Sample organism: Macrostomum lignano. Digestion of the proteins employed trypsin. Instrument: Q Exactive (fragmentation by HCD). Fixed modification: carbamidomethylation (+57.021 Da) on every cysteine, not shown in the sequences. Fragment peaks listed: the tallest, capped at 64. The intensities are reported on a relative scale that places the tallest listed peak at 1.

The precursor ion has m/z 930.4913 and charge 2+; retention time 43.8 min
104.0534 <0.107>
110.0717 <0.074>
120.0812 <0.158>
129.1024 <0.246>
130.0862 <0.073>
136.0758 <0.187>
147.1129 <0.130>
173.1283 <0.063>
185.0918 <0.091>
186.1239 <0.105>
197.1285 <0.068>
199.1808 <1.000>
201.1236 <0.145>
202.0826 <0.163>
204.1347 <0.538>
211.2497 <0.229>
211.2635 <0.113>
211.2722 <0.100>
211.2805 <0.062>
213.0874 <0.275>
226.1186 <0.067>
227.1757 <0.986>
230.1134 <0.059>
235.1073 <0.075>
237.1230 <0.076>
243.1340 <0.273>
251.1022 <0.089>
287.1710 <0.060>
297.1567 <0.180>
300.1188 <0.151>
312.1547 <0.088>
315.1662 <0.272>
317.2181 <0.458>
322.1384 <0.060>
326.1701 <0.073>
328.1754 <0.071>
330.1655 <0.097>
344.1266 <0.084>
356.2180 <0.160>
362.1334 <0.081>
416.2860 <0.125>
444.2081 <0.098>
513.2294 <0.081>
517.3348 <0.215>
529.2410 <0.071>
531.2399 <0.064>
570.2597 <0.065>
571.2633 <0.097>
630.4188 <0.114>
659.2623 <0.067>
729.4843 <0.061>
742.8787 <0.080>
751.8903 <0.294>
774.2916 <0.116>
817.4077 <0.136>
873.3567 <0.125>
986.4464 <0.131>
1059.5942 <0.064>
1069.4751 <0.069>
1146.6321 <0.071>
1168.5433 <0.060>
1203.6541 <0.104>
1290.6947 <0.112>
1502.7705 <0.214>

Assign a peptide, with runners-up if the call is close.
IIMPDSGSQSDVITVIGK 99%

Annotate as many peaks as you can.
a2 = 199.1808 | b2 = 227.1757 | y2 = 204.1347 | y3 = 317.2181 | y15++ = 751.8903 | int PD = 213.0874 | y1-H2O = 129.1024 | y5 = 517.3348 | y15 = 1502.7705 | int PDS = 300.1188 | int TV = 201.1236 | y16++ = 817.4077 | y1 = 147.1129 | y4 = 416.2860 | y6 = 630.4188 | y13 = 1290.6947 | Imm-M = 104.0534 | y2-H2O = 186.1239 | y12 = 1203.6541 | int PD-CO = 185.0918 | int MPD = 344.1266 | y15-H2O++ = 742.8787 | y1-NH3 = 130.0862 | y11 = 1146.6321 | y10 = 1059.5942 | int TV-CO = 173.1283 | y7 = 729.4843

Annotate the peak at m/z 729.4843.
You are looking at y7 at m/z 729.4843, which corresponds to the last 7 residues (VITVIGK), charge 1+.

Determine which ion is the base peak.
That's a2 at m/z 199.1808, in other words the first 2 residues (II), charge 1+, minus CO.